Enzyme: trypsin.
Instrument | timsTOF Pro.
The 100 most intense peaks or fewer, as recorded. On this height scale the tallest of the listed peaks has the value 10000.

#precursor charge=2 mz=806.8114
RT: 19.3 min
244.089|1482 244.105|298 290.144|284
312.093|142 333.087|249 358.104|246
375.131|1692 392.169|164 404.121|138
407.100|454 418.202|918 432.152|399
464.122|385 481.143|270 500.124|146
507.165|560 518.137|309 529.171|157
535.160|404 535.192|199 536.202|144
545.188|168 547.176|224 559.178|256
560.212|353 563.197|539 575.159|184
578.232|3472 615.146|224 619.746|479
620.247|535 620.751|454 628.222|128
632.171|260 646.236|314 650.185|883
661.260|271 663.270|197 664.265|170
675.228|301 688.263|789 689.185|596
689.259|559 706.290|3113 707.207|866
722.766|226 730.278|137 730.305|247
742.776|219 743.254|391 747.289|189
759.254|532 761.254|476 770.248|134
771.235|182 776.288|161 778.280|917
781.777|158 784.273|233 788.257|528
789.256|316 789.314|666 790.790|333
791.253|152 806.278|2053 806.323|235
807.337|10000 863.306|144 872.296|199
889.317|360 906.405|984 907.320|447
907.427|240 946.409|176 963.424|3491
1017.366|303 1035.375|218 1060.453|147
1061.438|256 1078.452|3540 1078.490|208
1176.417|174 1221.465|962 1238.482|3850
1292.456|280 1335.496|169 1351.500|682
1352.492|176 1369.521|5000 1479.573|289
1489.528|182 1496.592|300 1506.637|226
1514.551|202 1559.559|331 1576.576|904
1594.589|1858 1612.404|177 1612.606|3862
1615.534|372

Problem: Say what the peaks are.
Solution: 290.144: y2+ +DR, 418.202: y3+ +Q, 578.232: y4+ +C[Carbamidomethyl], 706.290: y5+ +Q, 906.405: y7+ +VT, 963.424: y8+ +G, 1078.452: y9+ +D, 1238.482: y10+ +C[Carbamidomethyl], 619.746: y10++, 1369.521: y11+ +M, 244.089: b2+ +DQ, 375.131: b3+ +M, 535.160: b4+ +C[Carbamidomethyl], 650.185: b5+ +D, 707.207: b6+ +G, 907.320: b8+ +VT, 1035.375: b9+ +Q, 1221.465: y10-NH3+, 1351.500: y11-H2O+, 1479.573: y12-H2O+, 358.104: b3-NH3+, 518.137: b4-NH3+, 632.171: b5-H2O+, 788.257: b7-H2O+, 889.317: b8-H2O+, 1017.366: b9-H2O+, 507.165: a4+, 1612.606: prec+, 333.087: int(C[Carbamidomethyl]DG), 404.121: int(C[Carbamidomethyl]QD), 407.100: int(MC[Carbamidomethyl]D), 432.152: int(C[Carbamidomethyl]DGV), 464.122: int(MC[Carbamidomethyl]DG), 620.247: y10++ isotope, 620.751: y10++ 2nd isotope, 789.256: b7-H2O+ isotope, 1352.492: y11-H2O+ isotope

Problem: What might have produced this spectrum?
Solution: DQMC[Carbamidomethyl]DGVTQC[Carbamidomethyl]QDR
Posterior probability: 99%
Competing matches: none found

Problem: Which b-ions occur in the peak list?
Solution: b2, b3, b4, b5, b6, b8 and b9.

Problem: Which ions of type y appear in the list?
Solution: y2, y3, y4, y5, y7, y8, y9, y10 and y11.

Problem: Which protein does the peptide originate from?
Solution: Very low-density lipoprotein receptor-like (lrp13, A0A8C9ZWA4, Sander lucioperca), residues 86 to 98.